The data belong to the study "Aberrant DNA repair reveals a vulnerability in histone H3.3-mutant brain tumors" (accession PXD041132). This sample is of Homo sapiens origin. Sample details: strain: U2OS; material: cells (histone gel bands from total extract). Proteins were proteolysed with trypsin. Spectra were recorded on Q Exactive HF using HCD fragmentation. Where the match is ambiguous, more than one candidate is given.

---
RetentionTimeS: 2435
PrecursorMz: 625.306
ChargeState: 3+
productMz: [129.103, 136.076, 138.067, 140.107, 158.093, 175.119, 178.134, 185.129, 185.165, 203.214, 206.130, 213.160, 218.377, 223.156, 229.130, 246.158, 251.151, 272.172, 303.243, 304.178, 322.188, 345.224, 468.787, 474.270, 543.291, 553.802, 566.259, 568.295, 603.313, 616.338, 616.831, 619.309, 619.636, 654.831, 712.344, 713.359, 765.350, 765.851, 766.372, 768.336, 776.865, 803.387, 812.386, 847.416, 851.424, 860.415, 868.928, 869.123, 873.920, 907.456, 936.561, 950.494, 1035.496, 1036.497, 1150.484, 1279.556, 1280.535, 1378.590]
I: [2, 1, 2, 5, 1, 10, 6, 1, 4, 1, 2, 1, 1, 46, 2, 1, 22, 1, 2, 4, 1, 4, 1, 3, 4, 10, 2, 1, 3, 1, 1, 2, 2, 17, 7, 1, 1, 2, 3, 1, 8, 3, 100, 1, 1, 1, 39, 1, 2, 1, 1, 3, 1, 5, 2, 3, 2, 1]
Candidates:
1) HIAEDSDRK[+56.0262]YEEVAR [highly likely]
Mods: propionylation on K9
Molecular formula: C79H124N24O29
Theoretical neutral mass: 1872.8966 Da
Share of listed intensity explained: 84%
Protein match: Tropomyosin beta chain (TPM2, P07951)
Position in protein: 153-167
Species: Homo sapiens
Precursor neutral mass: 1872.896 Da
Peak identities: 175.119 y1, 246.158 y2, 345.224 y3, 474.270 y4, 603.313 y5, 766.372 y6, 950.494 y7, 553.802 y8^2, 654.831 y10^2, 712.344 y11^2, 776.865 y12^2, 812.386 y13^2, 868.928 y14^2, 251.151 b2, 322.188 b3, 566.259 b5, 765.350 b12^2, 158.093 y1-NH3, 229.130 y2-NH3, 803.387 y13-H2O^2, 860.415 y14-NH3^2, 304.178 b3-H2O, 223.156 a2, 619.309 precursor-H2O^3, 619.636 precursor-NH3^3, 185.129 int IA, 543.291 int SDRK[+56.0262], 136.076 imm Y, 765.851 b12^2 iso1